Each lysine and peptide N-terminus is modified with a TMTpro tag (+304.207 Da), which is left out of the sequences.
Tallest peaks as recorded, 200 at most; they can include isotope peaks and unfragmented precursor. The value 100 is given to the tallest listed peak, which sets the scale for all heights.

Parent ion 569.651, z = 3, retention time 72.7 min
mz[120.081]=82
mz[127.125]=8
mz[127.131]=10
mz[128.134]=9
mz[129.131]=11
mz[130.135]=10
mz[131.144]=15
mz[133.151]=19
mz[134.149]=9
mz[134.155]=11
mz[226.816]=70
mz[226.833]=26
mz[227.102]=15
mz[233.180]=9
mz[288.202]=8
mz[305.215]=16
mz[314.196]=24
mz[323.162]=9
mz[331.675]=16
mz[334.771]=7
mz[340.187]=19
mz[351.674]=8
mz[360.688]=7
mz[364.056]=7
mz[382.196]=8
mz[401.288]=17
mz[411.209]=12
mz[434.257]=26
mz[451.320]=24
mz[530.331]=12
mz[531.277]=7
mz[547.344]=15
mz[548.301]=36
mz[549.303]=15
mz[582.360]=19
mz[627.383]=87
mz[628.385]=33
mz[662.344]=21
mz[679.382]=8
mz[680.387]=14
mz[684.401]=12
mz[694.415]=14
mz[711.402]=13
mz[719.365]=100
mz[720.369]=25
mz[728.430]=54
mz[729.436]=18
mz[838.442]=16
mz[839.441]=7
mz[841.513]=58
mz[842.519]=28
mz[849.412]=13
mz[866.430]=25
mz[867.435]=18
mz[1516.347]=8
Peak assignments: y(2) +IR (288.202) | y(3) +I (401.288) | y(4) +E (530.331) | y(5) +P (627.383) | y(5)++ (314.196) | y(6) +T (728.430) | y(7) +I (841.513) | b(1) +E (434.257) | b(2) +N (548.301) | b(3) +N (662.344) | b(4) +G (719.365) | b(5) +F (866.430) | y(6)-NH3 (711.402) | b(2)-NH3 (531.277) | b(5)-NH3 (849.412) | a(5) (838.442) | int PE (227.102) | int PEI (340.187) | immonium F (120.081) | cleaved tag (305.215) | reporter (127.125) | reporter (127.131) | reporter (128.134) | reporter (129.131) | reporter (130.135) | reporter (131.144) | reporter (133.151) | reporter (134.149) | reporter (134.155) | b(2) isotope (549.303) | y(5) isotope (628.385) | b(4) isotope (720.369) | y(6) isotope (729.436) | a(5) isotope (839.441) | y(7) isotope (842.519) | b(5) isotope (867.435)
Top candidate: ENNGFITPEIIR
Confidence: 99%
Modified residues: only the fixed ones; Formula: C70[13C]7H124N18[15N]2O23; From protein: NADH dehydrogenase I chain E (nuoE, Q6MIR6); Protein positions: 38-49; Precursor neutral mass: 1705.931 Da; Residues whose order the peaks leave open: I11-R12

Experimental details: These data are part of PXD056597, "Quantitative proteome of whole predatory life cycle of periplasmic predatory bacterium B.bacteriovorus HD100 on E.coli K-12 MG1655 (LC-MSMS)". Taxonomy: Bdellovibrio bacteriovorus HD100. Sample details: strain: HD100 and K-12 MG1655; material: cell pellet; genotype: wild type; medium: Ca/HEPES buffer. Peptides were produced with trypsin as the protease. Mass spectrometer used: Orbitrap Fusion Lumos.